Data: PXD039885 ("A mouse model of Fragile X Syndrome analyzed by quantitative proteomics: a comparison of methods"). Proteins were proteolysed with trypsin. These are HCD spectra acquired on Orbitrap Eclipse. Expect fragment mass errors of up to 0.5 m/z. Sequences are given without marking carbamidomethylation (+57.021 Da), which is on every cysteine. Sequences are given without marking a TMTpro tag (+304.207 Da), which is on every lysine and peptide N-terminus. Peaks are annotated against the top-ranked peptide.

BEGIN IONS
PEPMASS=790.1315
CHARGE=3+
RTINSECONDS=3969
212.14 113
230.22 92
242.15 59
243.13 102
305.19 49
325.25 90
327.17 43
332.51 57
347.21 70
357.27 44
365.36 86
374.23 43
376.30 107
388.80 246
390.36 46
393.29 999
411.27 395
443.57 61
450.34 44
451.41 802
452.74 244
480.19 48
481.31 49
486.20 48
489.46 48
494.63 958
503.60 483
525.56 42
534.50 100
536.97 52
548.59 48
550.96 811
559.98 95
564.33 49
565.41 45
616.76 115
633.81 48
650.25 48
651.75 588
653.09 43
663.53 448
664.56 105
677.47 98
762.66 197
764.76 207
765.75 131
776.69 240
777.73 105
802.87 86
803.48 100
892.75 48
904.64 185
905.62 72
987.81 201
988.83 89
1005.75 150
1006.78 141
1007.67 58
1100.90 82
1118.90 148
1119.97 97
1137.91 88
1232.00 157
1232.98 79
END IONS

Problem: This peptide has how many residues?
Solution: It contains 16 residues.

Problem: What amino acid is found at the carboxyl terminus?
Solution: It is lysine (K).

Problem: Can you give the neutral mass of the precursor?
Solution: M = (m/z − 1.00728) × 3 = 2367.373 Da.

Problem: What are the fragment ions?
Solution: y1 +K at 451.41, y3 +TV at 651.75, y4 +L at 764.76, y5 +Q at 892.75, y7 +MN at 1137.91, b1 +A at 376.30, b3 +SA at 534.50, b4 +E at 663.53, b5 +L at 776.69, b6 +Q at 904.64, b7 +T at 1005.75, b7²⁺ at 503.60, b8 +L at 1118.90, b8²⁺ at 559.98, b9 +L at 1232.00, b9²⁺ at 616.76, b7-H2O at 987.81, b8-H2O at 1100.90, b4 isotope at 664.56, y4 isotope at 765.75, b5 isotope at 777.73, b6 isotope at 905.62, b7-H2O isotope at 988.83, b8 isotope at 1119.97, b9 isotope at 1232.98

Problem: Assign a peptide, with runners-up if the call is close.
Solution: ASAELQTLLMNQLTVK, very high

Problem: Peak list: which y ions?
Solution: y1, y3, y4, y5 and y7.

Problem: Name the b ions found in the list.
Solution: b1, b3, b4, b5, b6, b7, b8 and b9.

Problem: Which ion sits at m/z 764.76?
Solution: m/z 764.76: y4, the last 4 residues (LTVK), charge 1+.

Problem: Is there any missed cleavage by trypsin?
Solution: No missed sites.